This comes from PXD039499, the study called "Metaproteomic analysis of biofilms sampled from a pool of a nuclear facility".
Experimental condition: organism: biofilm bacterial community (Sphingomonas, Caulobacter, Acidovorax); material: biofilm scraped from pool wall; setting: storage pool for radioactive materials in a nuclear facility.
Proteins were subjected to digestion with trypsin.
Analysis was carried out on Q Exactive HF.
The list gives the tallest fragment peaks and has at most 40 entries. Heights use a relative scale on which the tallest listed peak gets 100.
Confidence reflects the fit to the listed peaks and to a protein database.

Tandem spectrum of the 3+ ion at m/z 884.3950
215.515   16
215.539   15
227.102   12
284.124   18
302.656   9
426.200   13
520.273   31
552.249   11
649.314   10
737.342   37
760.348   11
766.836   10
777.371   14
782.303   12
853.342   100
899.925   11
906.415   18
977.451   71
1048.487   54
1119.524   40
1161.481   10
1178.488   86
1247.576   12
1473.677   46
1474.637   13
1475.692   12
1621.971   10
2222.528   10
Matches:
  NEATDHNAPPMPEGAAAAEQESGTQK	fairly confident, 90%
Modified residues: none; Elemental formula: C107H167N33O44S; Share of listed intensity explained: 84%; Cleavages seen: 11 of 25; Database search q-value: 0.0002; Measured neutral mass: 2650.163 Da
Ion assignments: 520.273 y(5) | 649.314 y(6) | 777.371 y(7) | 906.415 y(8) | 977.451 y(9) | 1048.487 y(10) | 1119.524 y(11) | 1247.576 y(13) | 1473.677 y(15) | 737.342 y(15)++ | 782.303 b(7) | 853.342 b(8) | 1178.488 b(11) | 760.348 y(7)-NH3 | 227.102 internal PE | 284.124 internal PEG | 426.200 internal PEGAA | 552.249 internal PPMPE